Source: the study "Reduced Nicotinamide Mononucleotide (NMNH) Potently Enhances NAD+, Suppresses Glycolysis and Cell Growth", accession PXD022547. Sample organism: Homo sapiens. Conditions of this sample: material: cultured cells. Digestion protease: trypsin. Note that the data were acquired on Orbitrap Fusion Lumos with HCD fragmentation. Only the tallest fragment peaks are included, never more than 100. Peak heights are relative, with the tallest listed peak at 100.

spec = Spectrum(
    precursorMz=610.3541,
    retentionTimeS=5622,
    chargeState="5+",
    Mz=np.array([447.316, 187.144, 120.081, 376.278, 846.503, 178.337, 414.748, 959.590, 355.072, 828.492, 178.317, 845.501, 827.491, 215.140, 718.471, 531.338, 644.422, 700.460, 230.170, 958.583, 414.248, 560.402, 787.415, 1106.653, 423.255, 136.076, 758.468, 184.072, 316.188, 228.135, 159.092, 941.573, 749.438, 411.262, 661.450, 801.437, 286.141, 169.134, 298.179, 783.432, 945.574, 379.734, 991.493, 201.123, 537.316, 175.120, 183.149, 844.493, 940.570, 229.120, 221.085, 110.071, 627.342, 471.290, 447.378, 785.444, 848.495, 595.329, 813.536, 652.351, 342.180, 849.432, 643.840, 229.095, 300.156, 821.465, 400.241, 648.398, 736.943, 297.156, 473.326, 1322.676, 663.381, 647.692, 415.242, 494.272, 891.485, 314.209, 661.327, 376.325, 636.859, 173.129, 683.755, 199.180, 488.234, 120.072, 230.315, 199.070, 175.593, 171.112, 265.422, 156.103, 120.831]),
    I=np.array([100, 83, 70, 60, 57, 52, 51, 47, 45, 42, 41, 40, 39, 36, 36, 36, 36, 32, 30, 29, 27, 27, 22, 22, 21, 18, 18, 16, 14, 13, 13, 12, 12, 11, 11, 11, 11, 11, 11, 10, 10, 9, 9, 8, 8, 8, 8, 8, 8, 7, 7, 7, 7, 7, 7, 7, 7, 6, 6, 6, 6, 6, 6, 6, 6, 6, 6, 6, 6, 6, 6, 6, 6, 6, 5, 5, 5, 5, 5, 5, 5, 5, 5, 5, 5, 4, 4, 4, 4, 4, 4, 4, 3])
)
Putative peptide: TLTIVDTGIGM(ox)TK(tmt)ADLINNLGTIAK(tmt)
P(correct): 0.45
Close rivals: TLTLVDTGIGM(ox)TK(tmt)ADLINNLGTIAK(tmt) 0.45
Peak labels for the first candidate: a2 (187.144), b2 (215.140), int GIG (228.135), tag ion (230.170), b3-H2O (298.179), int ADL (300.156), int TIV (314.209), b3 (316.188), int INN (342.180), y1 (376.278), b4-H2O (411.262), y2 (447.316), y3 (560.402), y4-NH3 (644.422), y4 (661.450), y5-H2O (700.460), y5 (718.471), b8-H2O (783.432), b8 (801.437), y6-H2O (813.536)